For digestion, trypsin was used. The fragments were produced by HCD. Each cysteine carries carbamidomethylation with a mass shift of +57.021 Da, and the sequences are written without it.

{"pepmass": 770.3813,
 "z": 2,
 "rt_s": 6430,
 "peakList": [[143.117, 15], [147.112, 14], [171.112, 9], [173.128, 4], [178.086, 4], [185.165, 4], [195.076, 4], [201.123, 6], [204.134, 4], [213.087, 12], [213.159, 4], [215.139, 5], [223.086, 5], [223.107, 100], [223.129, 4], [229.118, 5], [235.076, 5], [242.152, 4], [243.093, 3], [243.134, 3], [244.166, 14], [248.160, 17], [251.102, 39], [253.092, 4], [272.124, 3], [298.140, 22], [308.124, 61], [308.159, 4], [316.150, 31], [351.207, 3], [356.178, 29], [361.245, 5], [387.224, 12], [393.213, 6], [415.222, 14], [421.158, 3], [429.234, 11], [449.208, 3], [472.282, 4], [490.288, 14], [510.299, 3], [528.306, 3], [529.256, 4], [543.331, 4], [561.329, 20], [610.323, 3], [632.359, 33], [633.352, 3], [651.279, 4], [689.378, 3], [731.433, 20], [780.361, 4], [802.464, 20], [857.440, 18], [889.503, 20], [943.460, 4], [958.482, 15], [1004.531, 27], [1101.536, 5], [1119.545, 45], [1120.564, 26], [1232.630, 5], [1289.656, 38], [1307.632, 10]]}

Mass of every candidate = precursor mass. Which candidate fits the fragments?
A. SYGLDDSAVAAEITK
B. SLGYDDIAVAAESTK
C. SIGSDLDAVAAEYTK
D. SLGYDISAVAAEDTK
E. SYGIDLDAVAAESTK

SYGLDDSAVAAEITK, listed as A.

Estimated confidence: confident, 99%
Assignments:
int. GL-CO: 143.117
y1: 147.112
int. GL: 171.112
int. LD-CO: 201.123
int. IT: 215.139
a2: 223.107
int. LD: 229.118
int. AVA: 242.152
int. EI: 243.134
y2: 248.160
b2: 251.102
int. AAE: 272.124
b3: 308.124
y3: 361.245
int. AEIT: 415.222
y4-H2O: 472.282
y4: 490.288
y5: 561.329
y6: 632.359
y7: 731.433
y8: 802.464
y9: 889.503
y10: 1004.531
y11-H2O: 1101.536
y11: 1119.545
y12: 1232.630
y13: 1289.656